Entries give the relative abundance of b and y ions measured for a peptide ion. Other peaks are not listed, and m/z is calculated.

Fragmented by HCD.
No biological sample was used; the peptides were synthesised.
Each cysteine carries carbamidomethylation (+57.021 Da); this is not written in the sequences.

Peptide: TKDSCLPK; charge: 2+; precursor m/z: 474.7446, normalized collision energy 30
147.113 = 26 "y1" / 230.150 = 18 "b2" / 244.166 = 50 "y2" / 345.177 = 8 "b3" / 424.221 = 28 "y7^2" / 604.312 = 17 "y5" / 705.324 = 7 "b6" / 719.339 = 100 "y6"
847.434 = 5 "y7"

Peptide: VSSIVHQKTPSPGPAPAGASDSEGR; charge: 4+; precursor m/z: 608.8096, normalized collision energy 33
175.119 = 5 "y1" / 187.108 = 14 "b2" / 224.611 = 2 "y4^2" / 232.140 = 28 "y2" / 274.140 = 3 "b3" / 325.641 = 7 "y6^2" / 361.183 = 14 "y3" / 387.224 = 11 "b4"
389.670 = 1 "y8^2" / 440.242 = 2 "b13^3" / 448.215 = 78 "y4" / 472.593 = 3 "b14^3" / 473.715 = 55 "y10^2" / 486.292 = 5 "b5" / 490.780 = 4 "b9^2" / 496.272 = 13 "b15^3"
509.233 = 1 "y11^2" / 528.623 = 4 "b16^3" / 552.302 = 2 "b17^3" / 563.242 = 58 "y5" / 582.822 = 4 "b11^2" / 623.351 = 10 "b6" / 631.349 = 1 "b12^2" / 634.797 = 3 "y14^2"
650.274 = 98 "y6" / 659.859 = 32 "b13^2" / 708.386 = 3 "b14^2" / 721.311 = 18 "y7" / 734.366 = 1 "b23^3" / 743.904 = 100 "b15^2" / 751.410 = 10 "b7" / 778.333 = 72 "y8"
792.431 = 1 "b16^2" / 827.949 = 7 "b17^2" / 849.370 = 35 "y9" / 856.460 = 30 "b18^2" / 879.505 = 3 "b8" / 891.979 = 7 "b19^2" / 946.422 = 28 "y10" / 980.552 = 2 "b9"
1017.460 = 2 "y11" / 1164.637 = 4 "b11"

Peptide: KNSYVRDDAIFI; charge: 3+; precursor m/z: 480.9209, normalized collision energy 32
132.102 = 100 "y1" / 243.145 = 6 "b2" / 279.170 = 60 "y2" / 330.177 = 2 "b3" / 374.709 = 1 "b6^2" / 432.222 = 3 "b7^2" / 489.736 = 38 "b8^2" / 493.241 = 1 "b4"
525.254 = 82 "b9^2" / 556.293 = 1 "y9^2" / 581.796 = 54 "b10^2" / 592.309 = 1 "b5" / 655.330 = 7 "b11^2" / 748.410 = 2 "b6" / 863.437 = 1 "b7" / 978.464 = 7 "b8"
1049.501 = 27 "b9" / 1162.585 = 11 "b10"

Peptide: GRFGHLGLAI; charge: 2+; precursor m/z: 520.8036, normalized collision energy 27
132.102 = 5 "y1" / 203.139 = 14 "y2" / 214.130 = 1 "b2" / 278.143 = 4 "b5^2" / 316.223 = 2 "y3" / 334.685 = 10 "b6^2" / 361.198 = 1 "b3" / 363.196 = 79 "b7^2"
373.245 = 2 "y4" / 418.220 = 2 "b4" / 419.738 = 100 "b8^2" / 455.256 = 96 "b9^2" / 486.329 = 2 "y5" / 492.293 = 12 "y9^2" / 555.279 = 21 "b5" / 668.363 = 12 "b6"
725.384 = 13 "b7" / 827.477 = 1 "y8" / 838.468 = 9 "b8" / 909.505 = 4 "b9" / 983.578 = 1 "y9"

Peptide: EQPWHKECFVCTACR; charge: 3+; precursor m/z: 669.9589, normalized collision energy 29
175.119 = 7 "y1" / 258.108 = 23 "b2" / 334.136 = 3 "y5^2" / 406.187 = 3 "y3" / 507.234 = 17 "y4" / 665.789 = 17 "y10^2" / 667.265 = 58 "y5" / 734.318 = 40 "y11^2"
766.333 = 16 "y6" / 827.358 = 8 "y12^2" / 875.884 = 100 "y13^2" / 913.402 = 8 "y7" / 1073.432 = 7 "y8" / 1202.475 = 11 "y9" / 1330.570 = 7 "y10"

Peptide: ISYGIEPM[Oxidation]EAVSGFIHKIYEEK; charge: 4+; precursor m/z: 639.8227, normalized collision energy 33
147.113 = 22 "y1" / 201.123 = 42 "b2" / 276.155 = 22 "y2" / 405.198 = 7 "y3" / 421.208 = 30 "b4" / 473.753 = 13 "y7^2" / 534.292 = 12 "b5" / 568.261 = 19 "y4"
625.982 = 12 "b17^3" / 631.985 = 100 "y16^3" / 663.335 = 24 "b6" / 675.856 = 68 "y11^2" / 681.345 = 20 "y5" / 725.390 = 76 "y12^2" / 760.909 = 44 "y13^2" / 809.440 = 23 "y6"
825.430 = 51 "y14^2" / 898.948 = 16 "y15^2" / 938.469 = 10 "b17^2" / 946.499 = 27 "y7" / 947.474 = 61 "y16^2" / 1011.996 = 8 "y17^2" / 1059.583 = 10 "y8" / 1350.705 = 8 "y11"

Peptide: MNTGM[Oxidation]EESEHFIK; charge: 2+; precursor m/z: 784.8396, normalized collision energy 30
147.113 = 85 "y1" / 246.091 = 100 "b2" / 260.197 = 36 "y2" / 347.138 = 19 "b3" / 407.265 = 55 "y3" / 544.324 = 19 "y4" / 662.298 = 96 "y11^2" / 673.367 = 13 "y5"
719.319 = 44 "y12^2" / 760.399 = 55 "y6" / 889.441 = 57 "y7" / 1018.484 = 67 "y8" / 1165.519 = 14 "y9" / 1222.541 = 58 "y10" / 1323.589 = 23 "y11" / 1422.566 = 15 "b12"

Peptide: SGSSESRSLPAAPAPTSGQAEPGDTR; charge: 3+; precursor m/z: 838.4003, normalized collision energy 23
175.119 = 1 "y1" / 232.093 = 1 "b3" / 273.138 = 2 "y5^2" / 276.167 = 20 "y2" / 391.194 = 1 "y3" / 437.207 = 2 "y8^2" / 446.212 = 2 "b9^2" / 448.167 = 1 "b5"
465.717 = 1 "y9^2" / 494.738 = 4 "b10^2" / 509.233 = 3 "y10^2" / 530.257 = 13 "b11^2" / 545.268 = 40 "y5" / 565.775 = 32 "b12^2" / 608.284 = 100 "y12^2" / 614.302 = 21 "b13^2"
643.802 = 3 "y13^2" / 649.820 = 20 "b14^2" / 674.310 = 13 "y6" / 691.301 = 2 "b7" / 692.329 = 77 "y14^2" / 698.347 = 2 "b15^2" / 727.847 = 12 "y15^2" / 745.348 = 13 "y7"
748.871 = 2 "b16^2" / 778.333 = 1 "b8" / 792.387 = 2 "b17^2" / 811.892 = 21 "y17^2" / 820.897 = 2 "b18^2" / 873.406 = 6 "y8" / 884.927 = 5 "b19^2" / 891.417 = 31 "b9"
911.950 = 2 "y19^2" / 920.445 = 5 "b20^2" / 930.428 = 13 "y9" / 984.966 = 8 "b21^2" / 1017.460 = 9 "y10" / 1033.493 = 1 "b22^2" / 1059.506 = 12 "b11" / 1118.507 = 4 "y11"
1119.517 = 3 "b24^2" / 1130.544 = 59 "b12" / 1215.560 = 38 "y12" / 1286.597 = 4 "y13" / 1298.634 = 36 "b14" / 1383.650 = 15 "y14" / 1583.766 = 1 "b17" / 1640.787 = 1 "b18"

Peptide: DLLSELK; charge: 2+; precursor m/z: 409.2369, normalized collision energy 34
147.113 = 33 "y1" / 229.118 = 41 "b2" / 260.197 = 79 "y2" / 295.181 = 2 "y5^2" / 342.202 = 2 "b3" / 351.723 = 1 "y6^2" / 389.239 = 11 "y3" / 429.234 = 1 "b4"
476.271 = 78 "y4" / 589.356 = 100 "y5" / 702.440 = 1 "y6"

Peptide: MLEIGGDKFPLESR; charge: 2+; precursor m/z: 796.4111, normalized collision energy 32
175.119 = 12 "y1" / 245.132 = 63 "b2" / 262.151 = 29 "y2" / 374.174 = 77 "b3" / 391.194 = 4 "y3" / 438.751 = 2 "y7^2" / 487.258 = 4 "b4" / 504.278 = 3 "y4"
524.775 = 2 "y9^2" / 544.280 = 2 "b5" / 553.285 = 21 "y10^2" / 601.330 = 70 "y5" / 609.828 = 44 "y11^2" / 665.839 = 9 "b12^2" / 674.349 = 33 "y12^2" / 716.328 = 3 "b7"
730.891 = 17 "y13^2" / 748.399 = 35 "y6" / 844.423 = 6 "b8" / 876.494 = 40 "y7" / 991.492 = 18 "b9" / 991.521 = 18 "y8" / 1048.542 = 25 "y9" / 1088.544 = 5 "b10"
1105.564 = 100 "y10" / 1201.629 = 4 "b11" / 1218.648 = 33 "y11" / 1330.671 = 7 "b12" / 1347.690 = 22 "y12" / 1460.774 = 2 "y13"

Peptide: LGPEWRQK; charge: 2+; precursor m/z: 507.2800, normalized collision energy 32
147.113 = 8 "y1" / 171.113 = 7 "b2" / 268.166 = 1 "b3" / 275.171 = 2 "y2" / 309.180 = 1 "y4^2" / 373.701 = 2 "y5^2" / 397.208 = 1 "b4" / 422.227 = 100 "y6^2"
431.272 = 7 "y3" / 434.227 = 1 "b7^2" / 450.738 = 93 "y7^2" / 583.287 = 1 "b5" / 617.352 = 31 "y4" / 739.389 = 2 "b6" / 746.394 = 18 "y5" / 843.447 = 15 "y6"
867.447 = 2 "b7" / 900.469 = 20 "y7"

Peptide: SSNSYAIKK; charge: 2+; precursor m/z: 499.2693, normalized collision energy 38
147.113 = 100 "y1" / 175.071 = 34 "b2" / 275.208 = 89 "y2" / 289.114 = 12 "b3" / 388.292 = 25 "y3" / 459.329 = 41 "y4" / 622.392 = 26 "y5" / 709.424 = 49 "y6"
823.467 = 35 "y7"

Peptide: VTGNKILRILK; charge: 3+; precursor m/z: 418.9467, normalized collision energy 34
147.113 = 40 "y1" / 201.123 = 100 "b2" / 260.197 = 3 "y2" / 441.780 = 1 "b8^2" / 442.326 = 3 "y7^2" / 499.348 = 2 "y8^2" / 527.858 = 6 "y9^2" / 529.382 = 3 "y4"
578.382 = 13 "y10^2" / 642.466 = 12 "y5" / 755.550 = 13 "y6" / 883.645 = 2 "y7"